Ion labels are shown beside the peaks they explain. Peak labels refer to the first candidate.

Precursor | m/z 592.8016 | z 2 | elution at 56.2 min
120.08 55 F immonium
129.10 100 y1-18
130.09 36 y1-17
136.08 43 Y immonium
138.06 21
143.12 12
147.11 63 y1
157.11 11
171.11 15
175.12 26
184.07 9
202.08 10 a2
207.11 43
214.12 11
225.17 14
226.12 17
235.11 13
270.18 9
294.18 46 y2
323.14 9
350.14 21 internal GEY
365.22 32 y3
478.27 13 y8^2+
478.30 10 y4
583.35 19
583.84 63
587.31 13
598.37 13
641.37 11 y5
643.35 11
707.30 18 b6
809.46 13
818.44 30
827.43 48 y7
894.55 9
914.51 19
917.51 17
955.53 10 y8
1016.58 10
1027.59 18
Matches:
1. NDKGEYIAFK, 0.99
Elemental formula: C54H81N13O17; Precursor mass error: +1.1 ppm; Share of listed intensity explained: 54%; Bonds covered: 7 of 9; Protein's organism: Fusobacterium nucleatum
Probably co-isolated: RISALGPGGLSR [z=2] - y1 175.12, b6 598.37, y7 643.35, b9 809.46, y10 914.51, y11 1027.59

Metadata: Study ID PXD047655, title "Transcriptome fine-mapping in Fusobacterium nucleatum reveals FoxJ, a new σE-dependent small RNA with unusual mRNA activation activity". The specimen is from Fusobacterium nucleatum subsp. nucleatum ATCC 23726. Sample details: strain: ATCC 23726; material: cells; genome: NZ_CP028109.1. The digesting enzyme was trypsin. Setup: Orbitrap Fusion, HCD.